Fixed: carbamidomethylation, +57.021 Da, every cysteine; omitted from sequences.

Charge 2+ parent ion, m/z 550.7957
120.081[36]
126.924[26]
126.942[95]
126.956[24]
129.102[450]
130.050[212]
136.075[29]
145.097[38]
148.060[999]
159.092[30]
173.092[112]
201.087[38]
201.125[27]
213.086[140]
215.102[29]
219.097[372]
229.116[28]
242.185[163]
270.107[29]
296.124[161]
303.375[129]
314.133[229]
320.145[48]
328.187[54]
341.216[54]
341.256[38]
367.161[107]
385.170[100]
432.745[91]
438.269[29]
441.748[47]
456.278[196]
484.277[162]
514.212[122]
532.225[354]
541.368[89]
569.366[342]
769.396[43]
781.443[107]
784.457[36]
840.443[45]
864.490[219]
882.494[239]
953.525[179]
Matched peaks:
148.06 → y1 +E
219.10 → y2 +A
320.15 → y3 +T
532.23 → y5 +PD
242.19 → b2 +LK
341.26 → b3 +V
456.28 → b4 +D
569.37 → b5 +L
781.44 → b7 +PD
882.49 → b8 +T
441.75 → b8(2+)
953.53 → b9 +A
130.05 → y1-H2O
201.09 → y2-H2O
514.21 → y5-H2O
438.27 → b4-H2O
864.49 → b8-H2O
432.75 → b8-H2O(2+)
541.37 → a5
145.10 → internal TA-CO
173.09 → internal TA
201.13 → internal DL-CO
213.09 → internal PD
215.10 → internal VD
229.12 → internal DL
296.12 → internal PDT-H2O
314.13 → internal PDT
328.19 → internal VDL
385.17 → internal PDTA
Possible identities:
  LKVDLPDTAE | 99%
Modifications: none; Molecular formula: C48H81N11O18; Calculated monoisotopic mass: 1099.5761 Da; Precursor error: +0.7 ppm; Explained intensity: 79%; Backbone bonds with an ion: 7 of 9; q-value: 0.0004; Precursor neutral mass: 1099.577 Da

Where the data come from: Protease for the digest: trypsin. Precursor fragmentation: HCD.